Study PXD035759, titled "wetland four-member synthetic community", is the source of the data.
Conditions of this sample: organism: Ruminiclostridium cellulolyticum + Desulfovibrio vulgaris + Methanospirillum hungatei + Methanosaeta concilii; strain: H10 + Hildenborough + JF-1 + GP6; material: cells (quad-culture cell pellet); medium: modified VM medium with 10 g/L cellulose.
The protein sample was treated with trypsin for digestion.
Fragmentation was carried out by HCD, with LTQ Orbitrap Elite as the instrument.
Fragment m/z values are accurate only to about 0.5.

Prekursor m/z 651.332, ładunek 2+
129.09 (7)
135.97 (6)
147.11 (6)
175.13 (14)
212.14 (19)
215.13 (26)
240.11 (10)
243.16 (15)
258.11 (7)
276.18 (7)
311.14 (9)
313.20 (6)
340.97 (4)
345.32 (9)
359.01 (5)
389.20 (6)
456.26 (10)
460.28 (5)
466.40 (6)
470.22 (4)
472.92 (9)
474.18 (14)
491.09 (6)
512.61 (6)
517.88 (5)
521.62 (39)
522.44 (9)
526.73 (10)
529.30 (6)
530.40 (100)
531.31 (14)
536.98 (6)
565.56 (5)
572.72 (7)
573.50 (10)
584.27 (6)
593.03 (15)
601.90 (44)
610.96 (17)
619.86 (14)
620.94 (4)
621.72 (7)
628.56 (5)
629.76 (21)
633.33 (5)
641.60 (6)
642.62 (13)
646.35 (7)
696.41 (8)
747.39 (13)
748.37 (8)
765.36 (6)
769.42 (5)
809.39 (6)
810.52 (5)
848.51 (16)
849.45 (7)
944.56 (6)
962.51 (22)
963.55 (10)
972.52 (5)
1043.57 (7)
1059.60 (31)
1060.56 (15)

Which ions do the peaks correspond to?
y1-H2O = 129.09, y1 = 147.11, a2 = 215.13, b2 = 243.16, y2-H2O = 258.11, y2 = 276.18, y3 = 389.20, y4 = 460.28, y9-H2O++ = 472.92, y10++ = 530.40, y5 = 531.31, precursor-H2O++ = 642.62, y6 = 646.35, y7 = 747.39, y7 M+1 = 748.37, y8 = 848.51, y8 M+1 = 849.45, y9-H2O = 944.56, y9 = 962.51, y9 M+1 = 963.55, y10 = 1059.60, y10 M+1 = 1060.56

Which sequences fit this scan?
LEPNTTDAALEK
Assignment confidence: almost certain

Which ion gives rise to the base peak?
What appears at m/z 530.40 is y10++, namely the last 10 residues (PNTTDAALEK), charge 2+.

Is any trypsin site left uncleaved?
No, none.

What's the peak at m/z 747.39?
The ion y7 gives the peak at m/z 747.39; it corresponds to the last 7 residues (TDAALEK), charge 1+.

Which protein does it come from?
Desulfoferrodoxin (Ccel_3474, B8I299, Ruminiclostridium cellulolyticum), residues 37 to 48.